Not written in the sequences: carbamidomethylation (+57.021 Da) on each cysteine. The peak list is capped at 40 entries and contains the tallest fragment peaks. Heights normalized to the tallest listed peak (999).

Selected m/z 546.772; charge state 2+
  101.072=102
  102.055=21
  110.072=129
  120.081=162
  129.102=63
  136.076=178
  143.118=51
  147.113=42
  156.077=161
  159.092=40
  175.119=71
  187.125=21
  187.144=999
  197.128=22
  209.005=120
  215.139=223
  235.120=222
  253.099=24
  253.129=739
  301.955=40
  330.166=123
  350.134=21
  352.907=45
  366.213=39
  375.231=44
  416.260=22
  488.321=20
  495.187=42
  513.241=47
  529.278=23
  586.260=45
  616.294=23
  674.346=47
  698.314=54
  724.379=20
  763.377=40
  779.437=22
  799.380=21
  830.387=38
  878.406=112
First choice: TLDFSYLPH (99%)
Elemental formula: C52H73N11O15
Calculated monoisotopic mass: 1091.5288 Da
Bonds covered: 6 of 8
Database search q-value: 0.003
Order not shown by the fragments: T1-L2, F4-S5
Annotated peaks: imm(H) (110.072); imm(F) (120.081); imm(Y) (136.076); y1 (156.077); a2 (187.144); b2-H2O (197.128); b2 (215.139); y2-H2O (235.120); y2 (253.129); b3 (330.166); DFS internal (350.134); y3 (366.213); y4 (529.278); y6 (763.377); y7 (878.406)

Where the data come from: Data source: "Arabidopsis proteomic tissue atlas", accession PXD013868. Sample: Arabidopsis thaliana. Sample conditions: strain: Columbia-0; genotype: wild type. The protein sample was treated with trypsin for digestion. Peptides were fragmented with HCD and the spectra were recorded on Q Exactive HF.